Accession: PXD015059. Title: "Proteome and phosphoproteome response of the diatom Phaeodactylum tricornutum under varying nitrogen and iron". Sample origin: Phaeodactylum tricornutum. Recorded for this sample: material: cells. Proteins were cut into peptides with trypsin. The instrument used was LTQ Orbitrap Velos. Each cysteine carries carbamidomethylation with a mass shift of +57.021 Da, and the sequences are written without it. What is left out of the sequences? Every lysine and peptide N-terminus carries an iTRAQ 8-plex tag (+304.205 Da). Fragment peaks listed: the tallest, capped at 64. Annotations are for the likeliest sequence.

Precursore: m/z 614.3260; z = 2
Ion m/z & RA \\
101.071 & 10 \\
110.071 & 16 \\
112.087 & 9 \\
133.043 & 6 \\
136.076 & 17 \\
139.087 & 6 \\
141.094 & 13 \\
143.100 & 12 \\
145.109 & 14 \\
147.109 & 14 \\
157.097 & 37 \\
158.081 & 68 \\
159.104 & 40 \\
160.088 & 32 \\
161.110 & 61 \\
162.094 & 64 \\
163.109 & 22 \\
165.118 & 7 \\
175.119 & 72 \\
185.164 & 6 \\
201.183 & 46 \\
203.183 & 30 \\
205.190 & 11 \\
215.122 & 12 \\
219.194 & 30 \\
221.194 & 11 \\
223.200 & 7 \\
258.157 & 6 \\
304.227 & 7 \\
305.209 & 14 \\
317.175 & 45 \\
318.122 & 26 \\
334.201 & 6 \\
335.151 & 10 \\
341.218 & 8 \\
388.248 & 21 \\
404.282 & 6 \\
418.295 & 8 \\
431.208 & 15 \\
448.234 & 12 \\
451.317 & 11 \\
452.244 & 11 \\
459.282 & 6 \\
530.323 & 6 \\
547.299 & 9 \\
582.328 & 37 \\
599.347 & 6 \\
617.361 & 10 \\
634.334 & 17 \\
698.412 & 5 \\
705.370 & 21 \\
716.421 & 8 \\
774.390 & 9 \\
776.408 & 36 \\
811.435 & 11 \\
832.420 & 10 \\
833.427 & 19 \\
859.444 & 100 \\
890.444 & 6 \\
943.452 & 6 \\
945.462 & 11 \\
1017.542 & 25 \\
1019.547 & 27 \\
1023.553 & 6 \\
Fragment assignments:
- 175.119: y1
- 335.151: y2
- 448.234: y3
- 547.299: y4
- 634.334: y5
- 705.370: y6
- 776.408: y7
- 452.244: b1
- 318.122: y2-NH3
- 431.208: y3-NH3
- 530.323: b3-CH4SO
- 716.421: b5-CH4SO
- 582.328: parent-CH4SO++
- 112.087: Imm-R-NH3
- 133.043: Imm-C(cam)
Top hit: M[+15.9949]AASVLCR
Est. probability: 99%
Chemical formula: C43[13C]7H90N15[15N]O15S2; Calculated monoisotopic mass: 1226.6418 Da; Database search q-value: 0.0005; Protein: Uncharacterized protein (PHATRDRAFT_50441, B7GE47); Position in protein: 332-339